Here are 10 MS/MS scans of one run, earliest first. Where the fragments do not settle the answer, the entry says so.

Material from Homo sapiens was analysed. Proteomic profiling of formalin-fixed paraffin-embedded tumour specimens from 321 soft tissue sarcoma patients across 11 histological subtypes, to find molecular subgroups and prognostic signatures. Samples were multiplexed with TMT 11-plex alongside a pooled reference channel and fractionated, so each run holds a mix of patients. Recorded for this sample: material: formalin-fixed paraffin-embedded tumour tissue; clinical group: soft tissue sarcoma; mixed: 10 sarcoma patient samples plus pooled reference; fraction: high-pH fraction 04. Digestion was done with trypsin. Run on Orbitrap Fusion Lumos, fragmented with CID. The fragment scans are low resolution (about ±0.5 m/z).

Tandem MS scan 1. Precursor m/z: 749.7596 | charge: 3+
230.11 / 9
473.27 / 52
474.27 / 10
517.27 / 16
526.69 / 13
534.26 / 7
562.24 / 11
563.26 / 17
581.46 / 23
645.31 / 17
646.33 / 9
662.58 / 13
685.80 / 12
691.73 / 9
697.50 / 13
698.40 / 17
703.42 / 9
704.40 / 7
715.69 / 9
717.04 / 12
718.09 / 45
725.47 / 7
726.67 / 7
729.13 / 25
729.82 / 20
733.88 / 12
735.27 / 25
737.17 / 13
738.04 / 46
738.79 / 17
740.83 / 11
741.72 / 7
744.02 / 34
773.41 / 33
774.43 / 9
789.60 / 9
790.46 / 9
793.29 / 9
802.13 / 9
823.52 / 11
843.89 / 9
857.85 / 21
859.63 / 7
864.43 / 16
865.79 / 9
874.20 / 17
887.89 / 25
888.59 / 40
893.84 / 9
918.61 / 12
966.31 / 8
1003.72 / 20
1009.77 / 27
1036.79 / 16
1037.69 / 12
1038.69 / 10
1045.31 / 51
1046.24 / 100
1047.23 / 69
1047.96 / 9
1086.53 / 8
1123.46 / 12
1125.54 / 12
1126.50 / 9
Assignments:
473.27 → y2
703.42 → y4
790.46 → y5
738.04 → y9++
802.13 → y10++
966.31 → y13++
517.27 → b3
645.31 → b4
773.41 → b5
823.52 → b11++
887.89 → b12++
744.02 → precursor-H2O+++
474.27 → y2 isotope
646.33 → b4 isotope
774.43 → b5 isotope
First choice: (+229.16)-SAEQQPSE(+14.02)K(+229.16)STEPK(+229.16) [0.85] / another sequence or form [0.15]
Monoisotopic mass: 2246.2363 Da
Order taken from the database: A2-E3, P6-K9, P13-K14

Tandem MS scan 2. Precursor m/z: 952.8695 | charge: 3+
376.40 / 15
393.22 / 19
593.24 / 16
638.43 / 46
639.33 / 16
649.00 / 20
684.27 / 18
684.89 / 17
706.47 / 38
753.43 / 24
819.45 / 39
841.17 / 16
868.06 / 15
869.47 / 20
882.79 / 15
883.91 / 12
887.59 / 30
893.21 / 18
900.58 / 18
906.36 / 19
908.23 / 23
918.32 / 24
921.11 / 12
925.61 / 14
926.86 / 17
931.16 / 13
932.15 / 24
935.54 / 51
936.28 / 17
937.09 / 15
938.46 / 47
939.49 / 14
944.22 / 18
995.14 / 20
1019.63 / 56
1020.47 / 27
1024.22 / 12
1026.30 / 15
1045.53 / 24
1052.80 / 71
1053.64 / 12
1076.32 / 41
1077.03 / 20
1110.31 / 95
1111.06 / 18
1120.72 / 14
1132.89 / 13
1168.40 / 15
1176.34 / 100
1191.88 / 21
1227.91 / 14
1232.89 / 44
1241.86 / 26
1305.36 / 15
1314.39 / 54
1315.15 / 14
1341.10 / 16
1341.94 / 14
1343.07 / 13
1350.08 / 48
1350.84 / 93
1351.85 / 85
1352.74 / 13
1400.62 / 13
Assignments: none made
First choice: unidentified

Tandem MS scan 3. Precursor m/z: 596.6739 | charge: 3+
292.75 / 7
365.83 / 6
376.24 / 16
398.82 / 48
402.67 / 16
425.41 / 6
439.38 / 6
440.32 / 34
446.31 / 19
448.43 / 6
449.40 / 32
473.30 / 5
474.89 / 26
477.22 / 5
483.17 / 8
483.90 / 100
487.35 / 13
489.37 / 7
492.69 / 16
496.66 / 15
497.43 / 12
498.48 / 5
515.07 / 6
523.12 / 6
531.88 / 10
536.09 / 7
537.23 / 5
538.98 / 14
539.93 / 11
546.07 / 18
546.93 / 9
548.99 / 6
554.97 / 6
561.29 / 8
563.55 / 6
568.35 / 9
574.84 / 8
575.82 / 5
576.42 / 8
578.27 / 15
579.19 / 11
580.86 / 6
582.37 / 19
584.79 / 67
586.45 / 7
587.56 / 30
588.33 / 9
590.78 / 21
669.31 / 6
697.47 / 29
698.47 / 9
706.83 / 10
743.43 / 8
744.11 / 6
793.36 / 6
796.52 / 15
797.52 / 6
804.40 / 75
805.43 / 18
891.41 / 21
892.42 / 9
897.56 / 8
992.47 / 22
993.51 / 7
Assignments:
804.40 → y6
402.67 → y6++
891.41 → y7
446.31 → y7++
992.47 → y8
496.66 → y8++
487.35 → b3
697.47 → b5
796.52 → b6
398.82 → b6++
897.56 → b7
449.40 → b7++
492.69 → b8++
743.43 → b12++
440.32 → b7-H2O++
483.90 → b8-H2O++
590.78 → precursor-H2O+++
698.47 → b5 isotope
797.52 → b6 isotope
805.43 → y6 isotope
892.42 → y7 isotope
993.51 → y8 isotope
First choice: (+229.16)-SGIPIVTSPYQIHF [0.90]
Monoisotopic mass: 1786.9821 Da
Order taken from the database: S1-I3, P4-I5, P9-I12, H13-F14

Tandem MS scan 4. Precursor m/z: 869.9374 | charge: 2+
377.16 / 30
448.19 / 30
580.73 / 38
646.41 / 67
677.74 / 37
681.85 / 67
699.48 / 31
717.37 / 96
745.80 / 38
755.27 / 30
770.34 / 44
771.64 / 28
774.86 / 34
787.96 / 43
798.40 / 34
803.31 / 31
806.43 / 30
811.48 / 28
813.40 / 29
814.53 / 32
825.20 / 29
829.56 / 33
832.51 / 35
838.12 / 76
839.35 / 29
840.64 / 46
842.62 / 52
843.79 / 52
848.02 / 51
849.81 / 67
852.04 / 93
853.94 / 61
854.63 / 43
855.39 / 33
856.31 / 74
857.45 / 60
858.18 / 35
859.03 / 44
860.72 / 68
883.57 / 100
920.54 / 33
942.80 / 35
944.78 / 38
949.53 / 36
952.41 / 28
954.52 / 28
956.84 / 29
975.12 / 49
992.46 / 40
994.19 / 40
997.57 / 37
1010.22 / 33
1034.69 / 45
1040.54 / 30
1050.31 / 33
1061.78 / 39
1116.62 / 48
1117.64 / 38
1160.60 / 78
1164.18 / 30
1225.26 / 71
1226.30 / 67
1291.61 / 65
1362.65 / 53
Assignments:
377.16 → y4
448.19 → y5
856.31 → y8
1040.54 → y10
699.48 → b4
770.34 → b5
883.57 → b6
997.57 → b7
1160.60 → b8
1291.61 → b9
1362.65 → b10
952.41 → y9-NH3
860.72 → precursor-H2O++
First choice: (+229.16)-LNLEAINYMAADGD [0.99]
Monoisotopic mass: 1737.8446 Da
Order taken from the database: L1-E4, A11-D14

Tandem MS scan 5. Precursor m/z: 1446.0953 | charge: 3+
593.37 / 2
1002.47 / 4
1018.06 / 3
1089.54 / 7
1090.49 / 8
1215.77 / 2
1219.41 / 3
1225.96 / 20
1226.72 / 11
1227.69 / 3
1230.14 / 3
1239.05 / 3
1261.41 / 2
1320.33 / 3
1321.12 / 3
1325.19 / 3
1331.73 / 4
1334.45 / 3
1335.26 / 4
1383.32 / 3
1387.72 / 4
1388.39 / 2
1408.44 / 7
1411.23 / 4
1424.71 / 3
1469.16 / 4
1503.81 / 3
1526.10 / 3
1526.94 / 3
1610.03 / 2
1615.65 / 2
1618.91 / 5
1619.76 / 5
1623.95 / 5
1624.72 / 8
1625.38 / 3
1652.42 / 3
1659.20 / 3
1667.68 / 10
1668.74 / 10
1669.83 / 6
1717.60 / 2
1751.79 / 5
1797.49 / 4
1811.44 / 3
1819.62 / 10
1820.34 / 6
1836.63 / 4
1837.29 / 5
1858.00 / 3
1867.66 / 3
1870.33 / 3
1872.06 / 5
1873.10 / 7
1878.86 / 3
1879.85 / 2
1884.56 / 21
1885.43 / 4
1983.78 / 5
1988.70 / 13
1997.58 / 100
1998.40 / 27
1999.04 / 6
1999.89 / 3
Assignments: none made
First choice: unknown

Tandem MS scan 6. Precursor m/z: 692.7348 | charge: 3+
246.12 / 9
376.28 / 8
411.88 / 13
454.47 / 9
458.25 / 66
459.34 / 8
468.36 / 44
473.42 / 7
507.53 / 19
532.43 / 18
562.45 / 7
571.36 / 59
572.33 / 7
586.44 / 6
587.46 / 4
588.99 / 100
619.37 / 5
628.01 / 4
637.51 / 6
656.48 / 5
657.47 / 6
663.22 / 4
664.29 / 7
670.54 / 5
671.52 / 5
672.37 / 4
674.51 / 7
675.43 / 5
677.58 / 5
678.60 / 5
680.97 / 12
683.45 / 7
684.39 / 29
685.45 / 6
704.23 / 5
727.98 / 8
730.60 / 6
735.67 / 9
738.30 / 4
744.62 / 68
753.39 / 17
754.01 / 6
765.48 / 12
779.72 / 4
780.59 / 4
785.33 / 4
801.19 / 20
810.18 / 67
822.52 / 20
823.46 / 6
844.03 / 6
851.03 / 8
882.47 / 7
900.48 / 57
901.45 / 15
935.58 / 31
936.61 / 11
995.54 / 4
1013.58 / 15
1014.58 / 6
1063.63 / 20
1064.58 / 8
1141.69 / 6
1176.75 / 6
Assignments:
246.12 → y2
458.25 → y4
571.36 → y5
684.39 → y6
900.48 → y8
1013.58 → y9
507.53 → y9++
1141.69 → y10
628.01 → y11++
656.48 → y12++
765.48 → b4
822.52 → b5
411.88 → b5++
935.58 → b6
468.36 → b6++
1063.63 → b7
532.43 → b7++
1176.75 → b8
588.99 → b8++
753.39 → b11++
810.18 → b12++
882.47 → y8-H2O
995.54 → y9-H2O
744.62 → b11-H2O++
801.19 → b12-H2O++
459.34 → y4 isotope
572.33 → y5 isotope
685.45 → y6 isotope
823.46 → b5 isotope
901.45 → y8 isotope
936.61 → b6 isotope
1014.58 → y9 isotope
1064.58 → b7 isotope
First choice: (+229.16)-FFLQGIQLN(+0.98)TILPDAR [0.98]
Monoisotopic mass: 2075.1618 Da
Order taken from the database: F1-Q4, N9-T10, P13-D14, A15-R16

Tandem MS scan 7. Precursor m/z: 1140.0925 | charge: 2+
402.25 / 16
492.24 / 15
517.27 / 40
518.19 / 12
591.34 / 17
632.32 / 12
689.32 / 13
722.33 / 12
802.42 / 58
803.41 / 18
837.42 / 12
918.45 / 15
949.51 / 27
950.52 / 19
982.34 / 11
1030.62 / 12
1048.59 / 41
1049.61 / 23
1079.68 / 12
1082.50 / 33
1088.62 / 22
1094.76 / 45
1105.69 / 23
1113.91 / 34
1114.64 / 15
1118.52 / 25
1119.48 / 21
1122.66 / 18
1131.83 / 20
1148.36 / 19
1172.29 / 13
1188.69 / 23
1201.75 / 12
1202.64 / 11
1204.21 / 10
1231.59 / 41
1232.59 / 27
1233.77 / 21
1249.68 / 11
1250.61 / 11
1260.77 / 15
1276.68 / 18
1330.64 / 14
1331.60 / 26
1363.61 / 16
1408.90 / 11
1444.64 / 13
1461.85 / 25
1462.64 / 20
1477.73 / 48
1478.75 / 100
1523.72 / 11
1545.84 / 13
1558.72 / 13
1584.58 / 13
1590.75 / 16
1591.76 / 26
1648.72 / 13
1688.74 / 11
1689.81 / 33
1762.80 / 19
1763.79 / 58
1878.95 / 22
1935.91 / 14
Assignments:
402.25 → y3
517.27 → y4
632.32 → y5
689.32 → y6
802.42 → y7
1231.59 → y11
1330.64 → y12
1688.74 → y15
492.24 → b2
591.34 → b3
722.33 → b4
949.51 → b6
1048.59 → b7
1249.68 → b9
1477.73 → b11
1590.75 → b12
1762.80 → b14
1030.62 → b7-H2O or y9
518.19 → y4 isotope
803.41 → y7 isotope
950.52 → b6 isotope
1049.61 → b7 isotope
First choice: (+229.16)-DFVMNLVNSLDIGN(+0.98)DNIR [0.98]
Monoisotopic mass: 2278.1466 Da
Order taken from the database: D1-F2, N5-L6, N8-S9, L10-D11, N16-R18

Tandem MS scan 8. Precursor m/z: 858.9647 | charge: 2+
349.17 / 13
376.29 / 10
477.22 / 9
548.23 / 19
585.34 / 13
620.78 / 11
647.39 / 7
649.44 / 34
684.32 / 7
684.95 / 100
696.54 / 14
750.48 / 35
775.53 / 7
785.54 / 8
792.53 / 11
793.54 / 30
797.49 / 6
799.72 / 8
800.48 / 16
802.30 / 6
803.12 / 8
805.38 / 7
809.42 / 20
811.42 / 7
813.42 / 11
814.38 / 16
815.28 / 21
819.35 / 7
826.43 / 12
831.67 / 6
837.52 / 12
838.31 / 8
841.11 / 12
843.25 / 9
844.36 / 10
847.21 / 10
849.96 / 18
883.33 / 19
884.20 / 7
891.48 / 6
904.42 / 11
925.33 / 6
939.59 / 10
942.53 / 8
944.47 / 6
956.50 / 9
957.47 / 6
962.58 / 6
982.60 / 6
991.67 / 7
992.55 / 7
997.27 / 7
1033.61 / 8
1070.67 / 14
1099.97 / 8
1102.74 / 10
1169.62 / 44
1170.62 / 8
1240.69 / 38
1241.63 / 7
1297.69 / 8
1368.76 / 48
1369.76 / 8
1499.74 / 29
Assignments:
349.17 → y3
477.22 → y5
548.23 → y6
647.39 → y7
904.42 → y9
684.32 → b4
813.42 → b5
942.53 → b6
1070.67 → b7
1169.62 → b8
1240.69 → b9
1297.69 → b10
1368.76 → b11
1499.74 → b12
785.54 → a5
849.96 → precursor-H2O++
1170.62 → b8 isotope
1369.76 → b11 isotope
First choice: (+229.16)-LDLLEEQVAGAMQA [0.99]
Monoisotopic mass: 1715.8967 Da
Order taken from the database: L1-L4, Q13-A14

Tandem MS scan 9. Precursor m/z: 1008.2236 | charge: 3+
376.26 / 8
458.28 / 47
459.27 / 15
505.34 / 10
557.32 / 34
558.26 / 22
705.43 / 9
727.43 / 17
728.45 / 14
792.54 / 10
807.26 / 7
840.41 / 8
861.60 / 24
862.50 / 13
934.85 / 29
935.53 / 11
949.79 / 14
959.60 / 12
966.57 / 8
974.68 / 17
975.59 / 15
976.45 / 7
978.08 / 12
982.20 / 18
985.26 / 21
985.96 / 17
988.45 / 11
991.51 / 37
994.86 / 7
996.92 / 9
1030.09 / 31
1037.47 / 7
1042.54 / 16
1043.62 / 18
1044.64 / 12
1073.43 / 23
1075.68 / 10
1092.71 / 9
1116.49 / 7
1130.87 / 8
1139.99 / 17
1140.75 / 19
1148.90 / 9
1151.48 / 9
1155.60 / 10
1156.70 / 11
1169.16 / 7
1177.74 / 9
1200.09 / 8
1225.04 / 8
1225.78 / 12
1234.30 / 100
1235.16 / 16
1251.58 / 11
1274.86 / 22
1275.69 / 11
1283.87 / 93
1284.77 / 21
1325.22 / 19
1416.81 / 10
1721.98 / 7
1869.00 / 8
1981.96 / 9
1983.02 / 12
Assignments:
458.28 → y4
557.32 → y5
727.43 → y7
840.41 → y8
1130.87 → y21++
1177.74 → b9
1721.98 → b14
861.60 → b14++
1869.00 → b15
934.85 → b15++
1981.96 → b16
991.51 → b16++
1148.90 → b19++
459.27 → y4 isotope
1983.02 → b16 isotope
First choice: (+229.16)-FGLN(+0.98)TVLTTDNSDLFINSIGIVPSVR [0.35] / another sequence or form [0.65]

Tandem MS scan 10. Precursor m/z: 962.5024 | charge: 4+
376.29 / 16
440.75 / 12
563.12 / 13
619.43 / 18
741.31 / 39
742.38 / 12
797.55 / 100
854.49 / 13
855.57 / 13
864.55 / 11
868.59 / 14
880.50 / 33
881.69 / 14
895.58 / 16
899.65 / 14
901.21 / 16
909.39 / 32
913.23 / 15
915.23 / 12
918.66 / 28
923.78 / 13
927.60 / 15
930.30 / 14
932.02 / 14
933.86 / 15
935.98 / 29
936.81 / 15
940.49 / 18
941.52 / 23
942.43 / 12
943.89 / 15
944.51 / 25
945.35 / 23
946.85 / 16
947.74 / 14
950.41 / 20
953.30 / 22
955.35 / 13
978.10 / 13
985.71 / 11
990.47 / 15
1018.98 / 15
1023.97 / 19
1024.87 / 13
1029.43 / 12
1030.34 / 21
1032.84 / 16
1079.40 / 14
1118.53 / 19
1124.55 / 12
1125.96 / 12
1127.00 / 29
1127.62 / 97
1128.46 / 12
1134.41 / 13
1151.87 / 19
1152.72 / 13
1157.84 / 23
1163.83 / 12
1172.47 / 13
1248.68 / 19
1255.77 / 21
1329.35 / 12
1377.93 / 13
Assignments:
741.31 → y5
854.49 → y6
955.35 → y7
1118.53 → y8
901.21 → y15++
1127.62 → y19++
1124.55 → b8
797.55 → b12++
1172.47 → y9-NH3
742.38 → y5 isotope
First choice: (+229.16)-QILLGIQELLNEPN(+0.98)IQDPAQAEAYTIYC(+57.02)QN(+0.98)R [0.20] / (+229.16)-QILLGIQELLNEPNIQDPAQAEAYTIYC(+57.02)Q(+0.98)NR as its M+1 isotope [0.20] / (+229.16)-QILLGIQELLNEPN(+0.98)IQDPAQAEAYTIYC(+57.02)Q(+0.98)NR [0.10] / (+229.16)-QILLGIQELLNEPNIQ(+0.98)DPAQAEAYTIYC(+57.02)QN(+0.98)R [0.10] / another sequence or form [0.40]